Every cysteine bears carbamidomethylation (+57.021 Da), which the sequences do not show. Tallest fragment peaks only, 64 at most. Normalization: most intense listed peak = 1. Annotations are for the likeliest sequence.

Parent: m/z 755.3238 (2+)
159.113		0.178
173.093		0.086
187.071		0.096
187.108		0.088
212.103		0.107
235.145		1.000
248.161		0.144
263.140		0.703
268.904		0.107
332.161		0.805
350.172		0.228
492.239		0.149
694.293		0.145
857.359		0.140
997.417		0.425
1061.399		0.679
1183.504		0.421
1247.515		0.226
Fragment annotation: y2+ +TK = 248.161; y4+ +DE = 492.239; y6+ +SD = 694.293; y7+ +Y = 857.359; y9+ +GM[Oxidation] = 1061.399; y11+ +SV = 1247.515; b2+ +VY = 263.140; b3+ +S = 350.172; y9-CH4SO+ = 997.417; b3-H2O+ = 332.161; a2+ = 235.145; internal SV-CO = 159.113; internal SV = 187.108
First choice: VYSVGM[Oxidation]YSDDETK
How sure: secure, 99%
Alternatives: none close
Modifications: oxidation on M6
Calculated monoisotopic mass: 1508.6341 Da
Share of listed intensity explained: 86%
Cleavages seen: 7 of 12
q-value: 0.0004

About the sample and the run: Sample conditions: organism: Thalassiosira pseudonana; strain: CCMP1335; material: whole cells; treatment: cobalt added (no zinc); time: log phase; medium: EDTA-buffered trace metal seawater medium. Protease: trypsin. Instrument | Q Exactive.